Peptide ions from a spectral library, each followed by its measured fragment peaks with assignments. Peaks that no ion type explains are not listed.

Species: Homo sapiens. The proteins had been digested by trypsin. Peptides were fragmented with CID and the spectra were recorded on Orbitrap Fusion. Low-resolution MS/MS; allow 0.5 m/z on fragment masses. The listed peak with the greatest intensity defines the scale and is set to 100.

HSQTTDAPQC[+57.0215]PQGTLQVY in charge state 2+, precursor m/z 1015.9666
670.30 / 13 [b6+]
723.29 / 12 [b7-H2O+]
741.30 / 49 [b7+]
742.32 / 19 [b7+ isotope]
876.06 / 26 [b16++]
905.44 / 26 [y8+]
906.45 / 17 [y8+ isotope]
925.67 / 100 [b17++]
966.40 / 18 [b9+]
967.42 / 12 [b9+ isotope]
1065.53 / 13 [y9+]
1066.47 / 9 [y9+ isotope]
1108.34 / 8 [b10-H2O+]
1126.42 / 29 [b10+]
1127.42 / 22 [b10+ isotope]
1290.58 / 62 [y11+]
1291.59 / 47 [y11+ isotope]
1351.56 / 11 [b12+]
1352.61 / 7 [b12+ isotope]
1361.53 / 15 [y12+]
1362.61 / 9 [y12+ isotope]
1509.65 / 6 [b14+]
1622.56 / 12 [b15+]
1623.70 / 12 [b15+ isotope]
Estimated probability: 99%

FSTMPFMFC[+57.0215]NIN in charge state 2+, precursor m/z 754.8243
318.19 / 11 [b3-H2O+]
336.05 / 7 [b3+]
439.27 / 6 [a4+]
449.24 / 12 [b4-H2O+]
467.12 / 18 [b4+]
520.17 / 30 [y4+]
667.23 / 84 [y5+]
668.23 / 31 [y5+ isotope]
683.29 / 6 [a6+]
711.20 / 36 [b6+]
712.26 / 12 [b6+ isotope]
746.01 / 25 [prec-H2O++]
798.34 / 24 [y6+]
799.33 / 12 [y6+ isotope]
824.25 / 16 [b7-H2O+]
842.28 / 75 [b7+]
843.31 / 39 [b7+ isotope]
971.31 / 10 [b8-H2O+]
989.39 / 33 [b8+]
990.38 / 19 [b8+ isotope]
1042.35 / 100 [y8+]
1043.43 / 60 [y8+ isotope]
1149.37 / 9 [b9+]
1376.51 / 17 [b11+]
1377.56 / 16 [b11+ isotope]
Estimated probability: 99%

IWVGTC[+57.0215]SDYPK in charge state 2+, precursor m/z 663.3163
272.17 / 8 [a2+]
300.14 / 31 [b2+]
399.28 / 11 [b3+]
513.77 / 11 [y9++]
591.32 / 7 [y5-H2O+]
609.32 / 7 [y5+]
654.16 / 52 [prec-H2O++]
752.39 / 7 [y6-NH3+]
769.38 / 10 [y6+]
870.37 / 12 [y7+]
919.40 / 7 [b8+]
927.33 / 58 [y8+]
928.33 / 26 [y8+ isotope]
1026.39 / 100 [y9+]
1027.41 / 51 [y9+ isotope]
1082.44 / 14 [b9+]
Estimated probability: 99%